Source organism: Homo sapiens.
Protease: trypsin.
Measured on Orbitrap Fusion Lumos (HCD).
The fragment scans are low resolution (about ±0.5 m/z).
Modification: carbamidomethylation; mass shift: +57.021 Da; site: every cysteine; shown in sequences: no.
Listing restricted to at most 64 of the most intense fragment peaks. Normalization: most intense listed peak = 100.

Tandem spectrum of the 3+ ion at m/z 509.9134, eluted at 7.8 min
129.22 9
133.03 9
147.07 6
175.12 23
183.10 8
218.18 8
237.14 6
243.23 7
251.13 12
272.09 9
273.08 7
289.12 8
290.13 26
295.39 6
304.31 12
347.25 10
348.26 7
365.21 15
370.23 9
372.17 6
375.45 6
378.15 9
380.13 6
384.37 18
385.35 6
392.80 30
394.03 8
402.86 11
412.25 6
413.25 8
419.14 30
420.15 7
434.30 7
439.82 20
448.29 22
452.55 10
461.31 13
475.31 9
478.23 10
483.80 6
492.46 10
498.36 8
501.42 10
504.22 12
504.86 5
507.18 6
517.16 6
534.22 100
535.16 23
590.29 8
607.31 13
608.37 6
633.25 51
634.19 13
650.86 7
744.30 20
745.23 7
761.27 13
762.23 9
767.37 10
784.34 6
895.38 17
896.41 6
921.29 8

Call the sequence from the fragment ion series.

Neutral precursor mass: 1526.718 Da, from m/z 509.9134 at charge 3+.

y series (read from the C-terminus; start 19.018, water plus a proton):
y1 175.12: +156.10 = R
y2 290.13: +115.01 = D
y3 419.14: +129.01 = E
y4 534.22: +115.08 = D
y5 633.25: +99.03 = V
y6 761.27: +128.02 = K/Q
y7 921.29: +160.02 = C(+57.02)
The last y ion falls 606.44 short of MH+, which corresponds to a gap that this step does not resolve

b series, reading in from the N-terminus, initial value a proton (1.007):
b? 365.21: +364.20 = a gap that this step does not resolve
b? 478.23: +113.02 = L/I
b? 607.31: +129.08 = E
b? 767.37: +160.06 = C(+57.02)
b? 895.38: +128.01 = K/Q

That gives [364.20]LEC(K/Q)VDEDR; these steps do not settle the rest. L stands for leucine or isoleucine, which have the same mass.

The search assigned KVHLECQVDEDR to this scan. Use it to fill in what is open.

KVH accounts for the 364.20 gap (calc. 364.222).
Whole peptide: calculated 1526.715 Da, measured 1526.718.

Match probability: 99%
Ion assignments: y1 = 175.12, y2 = 290.13, y3 = 419.14, y4 = 534.22, y5 = 633.25, y6 = 761.27, y7 = 921.29, y10(2+) = 650.86, b3 = 365.21, b3(2+) = 183.10, b4 = 478.23, b5 = 607.31, b5(2+) = 304.31, b6 = 767.37, b6(2+) = 384.37, b7 = 895.38, b7(2+) = 448.29, y2-H2O = 272.09, y6-NH3 = 744.30, y6-H2O(2+) = 372.17, b3-H2O = 347.25, b5-NH3 = 590.29, p-H2O(3+) = 504.22, y3 iso1 = 420.15, y4 iso1 = 535.16, b5 iso1 = 608.37, y5 iso1 = 634.19, y6-NH3 iso1 = 745.23, b7 iso1 = 896.41